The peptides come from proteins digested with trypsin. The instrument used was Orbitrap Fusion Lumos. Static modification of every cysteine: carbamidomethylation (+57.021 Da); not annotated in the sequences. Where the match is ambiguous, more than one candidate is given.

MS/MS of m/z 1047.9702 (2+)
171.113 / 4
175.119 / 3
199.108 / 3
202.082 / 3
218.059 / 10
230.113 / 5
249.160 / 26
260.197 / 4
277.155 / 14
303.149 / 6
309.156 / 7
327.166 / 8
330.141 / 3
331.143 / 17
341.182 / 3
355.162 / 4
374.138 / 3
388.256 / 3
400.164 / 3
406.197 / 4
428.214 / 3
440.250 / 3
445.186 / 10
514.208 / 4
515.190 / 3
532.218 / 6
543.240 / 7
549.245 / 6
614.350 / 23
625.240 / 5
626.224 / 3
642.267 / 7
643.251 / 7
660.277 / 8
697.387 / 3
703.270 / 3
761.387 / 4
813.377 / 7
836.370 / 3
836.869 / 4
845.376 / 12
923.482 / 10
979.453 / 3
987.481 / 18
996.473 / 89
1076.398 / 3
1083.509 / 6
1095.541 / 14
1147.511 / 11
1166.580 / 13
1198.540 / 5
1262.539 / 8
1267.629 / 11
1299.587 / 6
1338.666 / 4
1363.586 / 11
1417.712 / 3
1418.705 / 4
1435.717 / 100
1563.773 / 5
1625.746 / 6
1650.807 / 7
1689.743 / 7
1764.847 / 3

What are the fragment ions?
260.197 y2, 388.256 y3, 614.350 y5, 761.387 y6, 987.481 y8, 1147.511 y9, 1262.539 y10, 1363.586 y11, 1689.743 y14, 845.376 y14^2, 277.155 b2, 406.197 b3, 697.387 y6-CH4SO, 923.482 y8-CH4SO, 1083.509 y9-CH4SO, 1198.540 y10-CH4SO, 1299.587 y11-CH4SO, 1625.746 y14-CH4SO, 813.377 y14-CH4SO^2, 836.370 y14-H2O^2, 836.869 y14-NH3^2, 249.160 a2, 309.156 internal PTQ-H2O, 327.166 internal PTQ, 355.162 internal PEQ, 374.138 internal PEM(+15.99), 428.214 internal PTQT, 543.240 internal PTQTD, 703.270 internal PTQTDC

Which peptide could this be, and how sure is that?
YIEPTQTDCPEM(+15.99)PEQLK - 99%

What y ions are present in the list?
y2, y3, y5, y6, y8, y9, y10, y11 and y14.